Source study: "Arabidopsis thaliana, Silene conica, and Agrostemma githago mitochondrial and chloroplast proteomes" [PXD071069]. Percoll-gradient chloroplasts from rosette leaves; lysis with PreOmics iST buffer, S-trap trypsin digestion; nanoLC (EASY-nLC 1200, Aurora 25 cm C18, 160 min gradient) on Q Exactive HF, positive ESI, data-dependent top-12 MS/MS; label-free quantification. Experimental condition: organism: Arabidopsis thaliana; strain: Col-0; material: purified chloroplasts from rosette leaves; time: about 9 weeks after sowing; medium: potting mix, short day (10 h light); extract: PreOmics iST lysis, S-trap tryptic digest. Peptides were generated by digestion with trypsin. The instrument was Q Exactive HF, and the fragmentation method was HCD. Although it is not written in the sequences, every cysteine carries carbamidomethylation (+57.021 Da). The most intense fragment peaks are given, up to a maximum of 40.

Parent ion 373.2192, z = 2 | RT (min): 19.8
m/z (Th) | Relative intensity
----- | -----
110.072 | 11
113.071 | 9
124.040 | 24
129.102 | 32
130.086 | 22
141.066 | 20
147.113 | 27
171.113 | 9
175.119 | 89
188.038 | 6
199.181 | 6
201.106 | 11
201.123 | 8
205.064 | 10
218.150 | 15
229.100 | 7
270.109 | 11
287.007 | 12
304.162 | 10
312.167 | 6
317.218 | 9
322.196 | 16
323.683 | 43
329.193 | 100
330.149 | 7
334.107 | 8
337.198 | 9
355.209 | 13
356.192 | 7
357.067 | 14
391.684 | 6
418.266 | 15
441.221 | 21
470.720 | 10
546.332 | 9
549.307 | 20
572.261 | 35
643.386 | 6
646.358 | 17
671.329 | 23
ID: VPMTVAK
Confidence: 99%
Other possibilities: nothing close
Calculated mass: 744.4204 Da
Precursor error: +4.6 ppm
Explained intensity: 29%
Neutral mass: 744.424 Da
Stretches of unproven order: none
Explained peaks: 129.102 is y1-H2O | 130.086 is y1-NH3 | 147.113 is y1 | 201.123 is y2-NH3 | 218.150 is y2 | 317.218 is y3 | 323.683 is y6++ | 330.149 is int PMT | 418.266 is y4 | 549.307 is y5 | 646.358 is y6